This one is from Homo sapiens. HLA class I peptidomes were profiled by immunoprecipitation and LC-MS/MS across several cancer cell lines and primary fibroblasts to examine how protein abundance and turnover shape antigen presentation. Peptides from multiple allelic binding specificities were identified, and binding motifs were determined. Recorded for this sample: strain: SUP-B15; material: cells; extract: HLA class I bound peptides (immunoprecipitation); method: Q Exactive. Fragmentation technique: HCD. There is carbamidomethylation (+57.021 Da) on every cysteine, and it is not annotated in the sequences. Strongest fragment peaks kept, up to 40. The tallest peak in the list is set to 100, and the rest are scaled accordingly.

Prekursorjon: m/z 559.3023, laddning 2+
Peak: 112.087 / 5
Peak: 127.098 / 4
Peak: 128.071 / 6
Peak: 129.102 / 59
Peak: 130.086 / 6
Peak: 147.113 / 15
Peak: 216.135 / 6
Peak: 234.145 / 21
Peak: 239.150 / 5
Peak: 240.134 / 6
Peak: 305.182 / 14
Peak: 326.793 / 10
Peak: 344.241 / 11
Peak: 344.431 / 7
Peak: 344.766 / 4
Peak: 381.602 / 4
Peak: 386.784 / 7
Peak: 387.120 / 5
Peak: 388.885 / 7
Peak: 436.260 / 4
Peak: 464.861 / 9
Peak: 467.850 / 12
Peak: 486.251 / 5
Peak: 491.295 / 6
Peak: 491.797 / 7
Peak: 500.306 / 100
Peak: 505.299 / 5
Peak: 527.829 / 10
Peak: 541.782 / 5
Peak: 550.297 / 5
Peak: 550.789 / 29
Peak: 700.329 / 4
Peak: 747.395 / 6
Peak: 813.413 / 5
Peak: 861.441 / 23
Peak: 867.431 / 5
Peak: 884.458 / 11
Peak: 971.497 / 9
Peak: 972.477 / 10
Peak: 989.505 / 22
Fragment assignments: 129.102 [y1-H2O], 550.789 [parent-NH3(2+)], 861.441 [y8], 989.505 [y9], 234.145 [y2], 147.113 [y1], 305.182 [y3], 884.458 [b8], 972.477 [y9-NH3], 971.497 [b9], 216.135 [y2-H2O], 130.086 [y1-NH3], 747.395 [y7], 240.134 [b2-NH3], 813.413 [b7], 505.299 [y5], 550.297 [parent-H2O(2+)], 867.431 [b8-NH3], 239.150 [b2-H2O], 486.251 [b9(2+)], 700.329 [b6]
First choice: KQNNQSLASK 99%
PTMs: none | Protein match: Prickle-like protein 1 (PRICKLE1, Q96MT3) | Position in protein: 456-465 | Protein's organism: Homo sapiens | Observed mass: 1116.590 Da | Residues the ladder does not order: N4-Q5